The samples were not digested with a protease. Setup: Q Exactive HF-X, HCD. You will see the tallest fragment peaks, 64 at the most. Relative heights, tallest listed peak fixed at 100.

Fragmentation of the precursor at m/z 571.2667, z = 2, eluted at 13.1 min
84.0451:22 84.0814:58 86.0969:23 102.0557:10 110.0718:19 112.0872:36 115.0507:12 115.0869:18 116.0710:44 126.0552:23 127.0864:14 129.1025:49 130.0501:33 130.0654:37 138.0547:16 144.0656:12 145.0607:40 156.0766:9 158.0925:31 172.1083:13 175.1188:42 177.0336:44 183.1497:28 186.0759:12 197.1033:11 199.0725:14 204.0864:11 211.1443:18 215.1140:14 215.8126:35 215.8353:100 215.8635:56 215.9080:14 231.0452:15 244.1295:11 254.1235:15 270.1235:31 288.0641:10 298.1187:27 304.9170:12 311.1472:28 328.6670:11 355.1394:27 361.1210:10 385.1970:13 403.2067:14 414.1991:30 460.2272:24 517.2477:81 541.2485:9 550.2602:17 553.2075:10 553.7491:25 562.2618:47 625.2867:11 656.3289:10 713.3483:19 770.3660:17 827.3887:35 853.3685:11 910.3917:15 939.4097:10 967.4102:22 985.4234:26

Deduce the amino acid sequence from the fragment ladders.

Neutral mass 1140.519 Da (precursor m/z 571.2667, 2+).

y series (read from the C-terminus; start 19.018, water plus a proton):
y1 175.1188: +156.1010 = R
y(n) 403.2067: +228.0879 = a gap that could be M + P, or N + N
y(n) 460.2272: +57.0205 = G
y(n) 517.2477: +57.0205 = G
What remains between the final y ion and the whole peptide (MH+)? 624.28 = an unassigned stretch

From a start of one proton (1.007), the b ions read from the N-terminal end:
b(n) 298.1187: +297.1114 = an unassigned stretch
b(n) 355.1394: +57.0207 = G
b(n) 625.2867: +270.1473 = a gap that could be N + R
b(n) 853.3685: +228.0818 = a gap that could be M + P, or N + N
b(n) 910.3917: +57.0232 = G
b(n) 967.4102: +57.0185 = G
Going from the last b ion to the whole peptide (MH+ minus water): 156.11 = R

b 853.3685 plus y 403.2067 differs from the neutral mass plus two protons by 114.04 = a gap consistent with N, or G + G

Combined: {297.1114}G{270.1473}GG{114.04}GGR. These steps give only the mass of each gap.

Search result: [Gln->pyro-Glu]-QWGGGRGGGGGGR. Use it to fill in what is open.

The gap of 297.1114 is [Gln->pyro-Glu]-QW, calculated 297.111.
The gap of 270.1473 is GGR, calculated 270.144.
The gap of 114.04 is GG, calculated 114.043.
Total: 1140.517 Da calculated, 1140.519 Da from the precursor.

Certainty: confident
Peak annotations:
| m/z | ion |
|---|---|
| 84.05 | a1 |
| 112.09 | R-NH3 immonium |
| 158.09 | y1-NH3 |
| 175.12 | y1 |
| 215.11 | y2-NH3 |
| 270.12 | a2 |
| 298.12 | b2 |
| 328.67 | y8-NH3²⁺ |
| 355.14 | b3 |
| 403.21 | y5 |
| 414.20 | y11-NH3²⁺ |
| 460.23 | y6 |
| 517.25 | y7 |
| 562.26 | precursor-H2O²⁺ |
| 625.29 | b6 |
| 656.33 | y8-NH3 |
| 713.35 | y9-NH3 |
| 770.37 | y10-NH3 |
| 827.39 | y11-NH3 |
| 853.37 | b10 |
| 910.39 | b11 |
| 967.41 | b12 |